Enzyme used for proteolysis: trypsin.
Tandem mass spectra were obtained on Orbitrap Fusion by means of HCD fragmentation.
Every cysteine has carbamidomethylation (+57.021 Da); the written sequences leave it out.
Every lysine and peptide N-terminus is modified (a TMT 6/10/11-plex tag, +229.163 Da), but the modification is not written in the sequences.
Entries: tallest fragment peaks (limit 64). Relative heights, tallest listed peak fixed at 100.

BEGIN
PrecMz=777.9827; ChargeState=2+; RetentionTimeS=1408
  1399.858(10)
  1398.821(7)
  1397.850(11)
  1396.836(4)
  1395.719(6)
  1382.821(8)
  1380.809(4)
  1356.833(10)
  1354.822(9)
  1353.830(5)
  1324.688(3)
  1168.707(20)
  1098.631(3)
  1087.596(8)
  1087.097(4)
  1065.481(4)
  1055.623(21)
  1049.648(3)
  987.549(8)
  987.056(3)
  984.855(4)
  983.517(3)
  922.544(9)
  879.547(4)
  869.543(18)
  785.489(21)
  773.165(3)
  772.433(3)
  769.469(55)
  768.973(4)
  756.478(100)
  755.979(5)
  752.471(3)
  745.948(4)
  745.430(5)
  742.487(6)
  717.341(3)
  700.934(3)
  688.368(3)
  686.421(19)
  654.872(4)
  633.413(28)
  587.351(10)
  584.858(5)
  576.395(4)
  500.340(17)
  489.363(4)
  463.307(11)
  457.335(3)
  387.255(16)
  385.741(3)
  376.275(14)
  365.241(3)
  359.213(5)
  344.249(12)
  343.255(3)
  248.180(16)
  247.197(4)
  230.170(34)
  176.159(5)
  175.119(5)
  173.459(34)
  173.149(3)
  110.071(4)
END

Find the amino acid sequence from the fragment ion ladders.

The 2+ precursor at m/z 777.9827 corresponds to a neutral mass of 1553.951 Da.

The y series goes from the C-terminus, and its starting value is water plus a proton (19.018):
y1 376.275: +357.257 = K(+229.16)
y2 463.307: +87.032 = S
y3 576.395: +113.088 = L/I
y4 633.413: +57.018 = G
y6 869.543: +236.130 = a gap that may be H + V (this step gives no order)
y7 1055.623: +186.080 = W
y8 1168.707: +113.084 = L/I
Delta mass, final y ion to intact peptide (MH+): 386.25 = R(+0.98) with the terminal +229.16

b series (read from the N-terminus; start 1.007, a proton):
b1 387.255: +386.248 = R(+0.98) with the terminal +229.16
b2 500.340: +113.085 = L/I
b3 686.421: +186.081 = W
b4 785.489: +99.068 = V
b5 922.544: +137.055 = H

Answer: the peptide is R[+0.9840]LWVHGLSK, with calculated mass 1553.945 Da. Telling L from I takes more than these masses.

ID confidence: 90%
Assignments: 376.275: y1; 463.307: y2; 576.395: y3; 633.413: y4; 385.741: y5^2+; 869.543: y6; 1055.623: y7; 1168.707: y8; 584.858: y8^2+; 387.255: b1; 500.340: b2; 686.421: b3; 785.489: b4; 922.544: b5; 752.471: y5-18; 768.973: precursor-18^2+; 769.469: precursor-17^2+; 110.071: Imm-H; 230.170: whole tag